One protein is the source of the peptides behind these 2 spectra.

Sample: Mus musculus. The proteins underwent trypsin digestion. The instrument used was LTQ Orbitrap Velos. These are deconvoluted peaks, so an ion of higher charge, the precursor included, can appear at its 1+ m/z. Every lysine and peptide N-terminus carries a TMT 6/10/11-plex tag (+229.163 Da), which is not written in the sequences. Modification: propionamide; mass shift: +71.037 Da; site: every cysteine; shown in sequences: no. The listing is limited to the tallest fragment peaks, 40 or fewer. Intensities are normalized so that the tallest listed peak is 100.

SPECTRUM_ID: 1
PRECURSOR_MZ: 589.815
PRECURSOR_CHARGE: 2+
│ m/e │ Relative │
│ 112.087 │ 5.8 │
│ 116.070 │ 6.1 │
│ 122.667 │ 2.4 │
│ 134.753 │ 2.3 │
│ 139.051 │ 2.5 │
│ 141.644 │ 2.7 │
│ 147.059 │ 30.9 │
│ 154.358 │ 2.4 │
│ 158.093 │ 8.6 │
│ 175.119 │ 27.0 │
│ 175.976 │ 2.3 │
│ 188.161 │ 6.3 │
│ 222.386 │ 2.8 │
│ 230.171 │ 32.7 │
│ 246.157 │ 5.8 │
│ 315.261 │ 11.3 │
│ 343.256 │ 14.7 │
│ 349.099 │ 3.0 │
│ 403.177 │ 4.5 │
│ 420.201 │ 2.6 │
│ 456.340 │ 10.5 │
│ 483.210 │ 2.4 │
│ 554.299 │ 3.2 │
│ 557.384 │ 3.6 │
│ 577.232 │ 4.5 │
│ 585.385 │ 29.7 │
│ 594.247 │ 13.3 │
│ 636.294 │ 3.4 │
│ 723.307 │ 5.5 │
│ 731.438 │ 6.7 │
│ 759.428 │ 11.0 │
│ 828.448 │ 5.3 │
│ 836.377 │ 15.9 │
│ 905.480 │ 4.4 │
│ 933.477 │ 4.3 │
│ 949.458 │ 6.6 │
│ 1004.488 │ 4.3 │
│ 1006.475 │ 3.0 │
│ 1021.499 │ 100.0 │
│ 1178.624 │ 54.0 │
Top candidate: LLECCAR
P(correct): 0.99
Other candidates: nothing close
Fragment matches: 1178.624 parent, 230.171 whole tag, 585.385 b3, 175.119 y1, 836.377 y6, 343.256 b1, 594.247 y4, 315.261 a1, 759.428 b4, 456.340 b2, 158.093 y1-NH3, 731.438 a4, 246.157 y2, 112.087 R-NH3 immonium, 403.177 y3-NH3, 905.480 a5, 933.477 b5, 557.384 a3, 420.201 y3

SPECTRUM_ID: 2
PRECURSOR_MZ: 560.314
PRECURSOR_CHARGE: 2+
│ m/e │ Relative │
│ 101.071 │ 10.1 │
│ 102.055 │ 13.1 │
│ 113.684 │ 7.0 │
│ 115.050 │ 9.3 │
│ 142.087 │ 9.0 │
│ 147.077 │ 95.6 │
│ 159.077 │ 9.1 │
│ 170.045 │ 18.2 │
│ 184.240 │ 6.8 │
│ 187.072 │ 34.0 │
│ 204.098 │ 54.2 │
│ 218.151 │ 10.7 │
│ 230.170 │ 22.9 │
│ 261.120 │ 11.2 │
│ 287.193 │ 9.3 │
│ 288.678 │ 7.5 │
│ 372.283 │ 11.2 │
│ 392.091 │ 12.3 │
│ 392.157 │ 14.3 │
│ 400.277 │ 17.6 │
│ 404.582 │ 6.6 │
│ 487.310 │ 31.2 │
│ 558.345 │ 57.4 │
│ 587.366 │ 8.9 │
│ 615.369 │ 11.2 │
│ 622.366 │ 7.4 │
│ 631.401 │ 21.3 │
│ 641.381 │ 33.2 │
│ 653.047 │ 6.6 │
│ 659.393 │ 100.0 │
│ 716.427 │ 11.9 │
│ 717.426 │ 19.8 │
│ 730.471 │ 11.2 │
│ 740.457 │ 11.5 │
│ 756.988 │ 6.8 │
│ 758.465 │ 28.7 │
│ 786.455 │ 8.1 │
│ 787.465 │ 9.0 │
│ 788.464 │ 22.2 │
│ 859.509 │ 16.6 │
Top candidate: GLSATVTGGQ
P(correct): 0.99
Other candidates: nothing close
Fragment matches: 659.393 b5, 147.077 y1, 558.345 b4, 204.098 y2, 187.072 y2-NH3, 641.381 b5-H2O, 487.310 b3, 758.465 b6, 230.170 whole tag, 631.401 a5, 400.277 b2, 859.509 b7, 740.457 b6-H2O, 372.283 a2, 730.471 a6, 261.120 y3, 101.071 Q immonium, 287.193 b1, 115.050 internal GG, 159.077 internal SA

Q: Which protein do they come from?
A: Myelin proteolipid protein (Plp1, P60202).

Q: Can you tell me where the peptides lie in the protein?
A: LLECCAR (3-9), GLSATVTGGQ (112-121).

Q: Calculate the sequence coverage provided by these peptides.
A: Together they cover 17 out of 277 residues (6%).